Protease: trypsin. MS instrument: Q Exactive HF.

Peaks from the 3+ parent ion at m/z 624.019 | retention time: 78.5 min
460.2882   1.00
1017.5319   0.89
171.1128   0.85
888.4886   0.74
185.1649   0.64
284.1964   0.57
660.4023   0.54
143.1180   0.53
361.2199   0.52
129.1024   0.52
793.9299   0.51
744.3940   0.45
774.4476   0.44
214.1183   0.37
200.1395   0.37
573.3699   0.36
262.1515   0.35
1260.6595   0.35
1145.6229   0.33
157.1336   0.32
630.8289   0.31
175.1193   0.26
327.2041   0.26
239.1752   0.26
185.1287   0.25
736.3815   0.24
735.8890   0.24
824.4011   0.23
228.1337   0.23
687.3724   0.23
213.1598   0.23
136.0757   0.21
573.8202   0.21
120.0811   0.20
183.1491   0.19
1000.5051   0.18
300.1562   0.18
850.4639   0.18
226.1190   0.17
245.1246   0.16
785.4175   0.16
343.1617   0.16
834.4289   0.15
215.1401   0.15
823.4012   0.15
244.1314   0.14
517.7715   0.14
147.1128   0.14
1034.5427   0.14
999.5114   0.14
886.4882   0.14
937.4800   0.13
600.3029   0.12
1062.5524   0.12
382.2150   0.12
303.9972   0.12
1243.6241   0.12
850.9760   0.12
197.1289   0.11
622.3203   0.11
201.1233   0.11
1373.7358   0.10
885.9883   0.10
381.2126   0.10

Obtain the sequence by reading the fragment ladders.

At charge 3+, a precursor m/z of 624.019 gives a neutral mass of 1869.035 Da.

Stepping through the y ions from the C-terminus, beginning from water plus a proton (19.018):
y1 175.1193: +156.1015 = R
y2 262.1515: +87.0322 = S
y3 361.2199: +99.0684 = V
y4 460.2882: +99.0683 = V
y5 573.3699: +113.0817 = L/I
y6 660.4023: +87.0324 = S
y7 774.4476: +114.0453 = N
y8 888.4886: +114.0410 = N
y9 1017.5319: +129.0433 = E
y10 1145.6229: +128.0910 = K
y11 1260.6595: +115.0366 = D
y12 1373.7358: +113.0763 = L/I
Beyond the last y ion, up to the whole peptide (MH+): 496.31 = an unassigned stretch

b-ion ladder, read starting at the N-terminus, from a single proton (1.007):
b2 171.1128: +170.1055 = tentatively A + V, or G + L/I, order unknown
b3 284.1964: +113.0836 = L/I

b 284.1964 plus y 1373.7358 differs from the neutral mass plus two protons by 213.12 = tentatively G + R, or N + V, order unknown

From these steps alone: (170.1055 Da)L(213.12 Da)LDKENNSLVVSR. Each L may be isoleucine.

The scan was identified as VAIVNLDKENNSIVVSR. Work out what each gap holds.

170.1055 Da is VA, whose residues add up to 170.106.
213.12 Da is VN, whose residues add up to 213.111.
Peptide mass: 1869.032 Da (calculated).

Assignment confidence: 0.99
Annotated peaks:
mz,ion
175.1193,y1
262.1515,y2
361.2199,y3
460.2882,y4
573.3699,y5
660.4023,y6
774.4476,y7
888.4886,y8
1017.5319,y9
1145.6229,y10
1260.6595,y11
630.8289,y11(2+)
1373.7358,y12
687.3724,y12(2+)
744.3940,y13(2+)
793.9299,y14(2+)
850.4639,y15(2+)
885.9883,y16(2+)
171.1128,b2
284.1964,b3
245.1246,y2-NH3
999.5114,y9-H2O
1000.5051,y9-NH3
1243.6241,y11-NH3
622.3203,y11-NH3(2+)
735.8890,y13-NH3(2+)
785.4175,y14-NH3(2+)
143.1180,a2
157.1336,internal AI-CO
185.1287,internal AI
185.1649,internal IV-CO
200.1395,internal NL-CO
201.1233,internal SI
213.1598,internal IV
214.1183,internal VN
228.1337,internal NL
244.1314,internal DK
327.2041,internal IVN
343.1617,internal NLD
886.4882,y16(2+) M+1